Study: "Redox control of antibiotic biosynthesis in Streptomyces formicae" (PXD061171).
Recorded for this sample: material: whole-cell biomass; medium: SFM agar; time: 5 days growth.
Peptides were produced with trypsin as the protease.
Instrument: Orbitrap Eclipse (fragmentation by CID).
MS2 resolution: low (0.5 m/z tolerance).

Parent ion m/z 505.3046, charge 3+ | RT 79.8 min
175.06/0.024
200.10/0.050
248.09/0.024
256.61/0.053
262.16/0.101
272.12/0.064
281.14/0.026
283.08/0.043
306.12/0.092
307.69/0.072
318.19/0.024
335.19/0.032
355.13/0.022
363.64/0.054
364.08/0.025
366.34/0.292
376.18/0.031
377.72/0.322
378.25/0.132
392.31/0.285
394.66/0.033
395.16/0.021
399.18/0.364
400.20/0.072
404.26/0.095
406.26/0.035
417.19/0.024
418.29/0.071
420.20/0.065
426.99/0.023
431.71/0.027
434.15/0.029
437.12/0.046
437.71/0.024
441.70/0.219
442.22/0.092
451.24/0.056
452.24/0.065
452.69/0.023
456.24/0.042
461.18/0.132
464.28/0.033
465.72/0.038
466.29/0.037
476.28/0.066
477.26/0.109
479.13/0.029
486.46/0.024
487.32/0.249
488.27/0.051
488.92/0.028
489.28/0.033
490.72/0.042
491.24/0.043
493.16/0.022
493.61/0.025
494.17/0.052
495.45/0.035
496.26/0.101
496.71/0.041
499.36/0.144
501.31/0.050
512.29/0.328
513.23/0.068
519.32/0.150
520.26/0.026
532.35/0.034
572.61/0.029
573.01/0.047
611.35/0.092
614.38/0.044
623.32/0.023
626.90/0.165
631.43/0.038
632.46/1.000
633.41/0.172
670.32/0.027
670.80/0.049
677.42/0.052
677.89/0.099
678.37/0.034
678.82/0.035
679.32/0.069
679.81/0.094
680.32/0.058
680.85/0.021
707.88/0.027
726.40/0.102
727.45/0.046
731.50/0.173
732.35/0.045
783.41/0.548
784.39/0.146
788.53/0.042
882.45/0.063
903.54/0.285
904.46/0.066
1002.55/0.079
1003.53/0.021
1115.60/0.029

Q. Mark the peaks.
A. 175.06: y1, 262.16: y2, 306.12: y5^2, 366.34: y10^3 or b4^2, 392.31: y7^2, 399.18: y3, 400.20: y3 M+1, 418.29: b1, 441.70: y8^2, 499.36: prec-H2O^3, 501.31: b2-H2O, 512.29: y4, 513.23: y4 M+1, 519.32: b2, 520.26: b2 M+1, 611.35: y5, 614.38: b3-H2O, 626.90: b9^2, 632.46: b3, 633.41: b3 M+1, 726.40: y6, 727.45: y6 M+1, 731.50: b4, 732.35: b4 M+1, 783.41: y7, 784.39: y7 M+1, 788.53: b5, 882.45: y8, 903.54: b6, 904.46: b6 M+1, 1002.55: b7, 1003.53: b7 M+1, 1115.60: b8

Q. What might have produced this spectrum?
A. [TMTpro]-ITLVGDVLHSR, very high, 99%

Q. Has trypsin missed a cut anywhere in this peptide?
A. None present.

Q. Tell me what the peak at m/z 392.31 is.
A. mz=392.31; ion=y7^2; description=the last 7 residues (GDVLHSR), charge 2+

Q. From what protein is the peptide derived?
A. Aspartate carbamoyltransferase (pyrB, A0A291Q455), residues 166 to 176.

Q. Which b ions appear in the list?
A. b1, b2, b3, b4, b5, b6, b7, b8 and b9.